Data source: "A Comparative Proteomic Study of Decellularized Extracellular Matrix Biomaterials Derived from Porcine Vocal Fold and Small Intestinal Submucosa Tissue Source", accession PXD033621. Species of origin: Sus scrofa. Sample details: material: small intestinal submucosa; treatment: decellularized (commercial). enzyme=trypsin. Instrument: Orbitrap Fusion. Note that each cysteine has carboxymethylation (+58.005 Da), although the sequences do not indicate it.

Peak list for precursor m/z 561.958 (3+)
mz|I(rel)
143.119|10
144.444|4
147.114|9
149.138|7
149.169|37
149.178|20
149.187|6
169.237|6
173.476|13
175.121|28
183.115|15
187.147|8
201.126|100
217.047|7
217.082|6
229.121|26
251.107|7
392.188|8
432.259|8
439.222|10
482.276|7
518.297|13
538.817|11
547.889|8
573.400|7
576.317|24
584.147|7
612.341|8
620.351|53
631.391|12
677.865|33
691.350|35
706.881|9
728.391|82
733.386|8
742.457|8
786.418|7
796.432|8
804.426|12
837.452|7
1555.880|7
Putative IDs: {"EVDIYFLIDGSGSIR": "90%"}
Modified residues: none
Molecular formula: C76H118N18O25
Calculated monoisotopic mass: 1682.8516 Da
Explained intensity: 49%
Backbone bonds with an ion: 6 of 14
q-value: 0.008
Neutral mass: 1682.852 Da
Residues the ladder does not order: E1-V2, D3-L7, G10-S11, G12-I14
Ion assignments: y1 (175.121), a2 (201.126), b2 (229.121), DIY internal (392.188), y4 (432.259), b4-18 (439.222), y6 (576.317), y7 (691.350), y13^2+ (728.391), y8-18 (786.418), y8 (804.426)